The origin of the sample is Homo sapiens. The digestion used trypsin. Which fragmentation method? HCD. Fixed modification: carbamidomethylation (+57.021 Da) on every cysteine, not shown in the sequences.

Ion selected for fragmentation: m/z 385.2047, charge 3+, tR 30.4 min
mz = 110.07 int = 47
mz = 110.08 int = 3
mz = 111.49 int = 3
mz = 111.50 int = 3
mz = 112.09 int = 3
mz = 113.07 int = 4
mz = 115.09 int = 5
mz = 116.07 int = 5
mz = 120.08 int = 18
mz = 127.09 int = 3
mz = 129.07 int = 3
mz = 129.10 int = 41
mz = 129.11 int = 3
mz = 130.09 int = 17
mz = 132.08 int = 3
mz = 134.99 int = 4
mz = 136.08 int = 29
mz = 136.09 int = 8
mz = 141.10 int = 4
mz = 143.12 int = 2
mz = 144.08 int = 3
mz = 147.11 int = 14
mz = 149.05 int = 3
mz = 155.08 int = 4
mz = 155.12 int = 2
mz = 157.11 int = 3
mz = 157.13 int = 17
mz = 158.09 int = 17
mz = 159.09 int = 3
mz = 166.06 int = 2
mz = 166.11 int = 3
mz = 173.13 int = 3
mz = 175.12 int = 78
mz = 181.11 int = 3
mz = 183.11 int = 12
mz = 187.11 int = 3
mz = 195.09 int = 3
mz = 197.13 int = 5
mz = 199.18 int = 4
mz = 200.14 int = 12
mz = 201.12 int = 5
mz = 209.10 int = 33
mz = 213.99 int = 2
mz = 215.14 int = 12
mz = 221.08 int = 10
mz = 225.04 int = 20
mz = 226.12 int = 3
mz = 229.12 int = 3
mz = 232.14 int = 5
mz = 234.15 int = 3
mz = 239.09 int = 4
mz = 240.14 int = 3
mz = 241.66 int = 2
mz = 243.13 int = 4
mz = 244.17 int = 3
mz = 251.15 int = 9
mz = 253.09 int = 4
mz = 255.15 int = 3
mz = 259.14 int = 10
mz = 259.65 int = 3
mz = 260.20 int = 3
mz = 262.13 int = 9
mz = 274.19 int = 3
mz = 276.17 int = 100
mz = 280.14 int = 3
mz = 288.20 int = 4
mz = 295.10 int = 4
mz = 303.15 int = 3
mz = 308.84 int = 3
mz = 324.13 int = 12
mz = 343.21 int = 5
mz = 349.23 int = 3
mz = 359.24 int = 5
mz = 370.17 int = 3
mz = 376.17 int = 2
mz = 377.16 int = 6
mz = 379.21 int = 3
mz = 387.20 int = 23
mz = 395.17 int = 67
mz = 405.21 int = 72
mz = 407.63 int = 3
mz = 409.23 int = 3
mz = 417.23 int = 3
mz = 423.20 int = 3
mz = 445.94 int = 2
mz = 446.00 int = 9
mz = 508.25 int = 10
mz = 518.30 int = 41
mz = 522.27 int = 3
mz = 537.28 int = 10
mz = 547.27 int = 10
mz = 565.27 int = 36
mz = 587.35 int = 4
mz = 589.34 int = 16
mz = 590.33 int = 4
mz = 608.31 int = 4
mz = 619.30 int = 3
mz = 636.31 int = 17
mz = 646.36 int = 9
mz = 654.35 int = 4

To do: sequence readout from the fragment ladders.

A neutral mass of 1152.592 Da follows from the precursor at m/z 385.2047 with charge 3+.

Reading the y ions from the C-terminus, with water plus a proton (19.018) as the start:
y1 175.12: +156.10 = R
y2 276.17: +101.05 = T
y3 405.21: +129.04 = E
y4 518.30: +113.09 = L/I
y5 589.34: +71.04 = A
y6 646.36: +57.02 = G
Gap from the last y ion to MH+: 507.24 = a stretch of undetermined residues

b ladder as read from the N-terminus, with a proton (1.007) as the base:
b2 209.10: +208.09 = a gap consistent with A + H
b3 280.14: +71.04 = A
b4 395.17: +115.03 = D
b5 508.25: +113.08 = L/I
b6 565.27: +57.02 = G
b7 636.31: +71.04 = A

Partial sequence: [gap 208.09]ADLGALETR. Leu and Ile weigh the same, so both are written L.

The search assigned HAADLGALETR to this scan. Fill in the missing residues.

208.09 = HA (calculated 208.096)
The whole peptide comes to 1152.589 Da, against 1152.592 measured.

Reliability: high
Explained peaks: 175.12 y1, 276.17 y2, 405.21 y3, 518.30 y4, 259.65 y4(2+), 589.34 y5, 646.36 y6, 209.10 b2, 280.14 b3, 395.17 b4, 508.25 b5, 565.27 b6, 636.31 b7, 157.11 y1-18, 158.09 y1-17, 259.14 y2-17, 387.20 y3-18, 262.13 b3-18, 377.16 b4-18, 547.27 b6-18, 181.11 a2, 537.28 a6, 129.07 int GA, 201.12 int DL-28, 215.14 int LE-28, 229.12 int DL, 243.13 int LE, 110.07 immonium H, 112.09 immonium R-17, 129.11 immonium R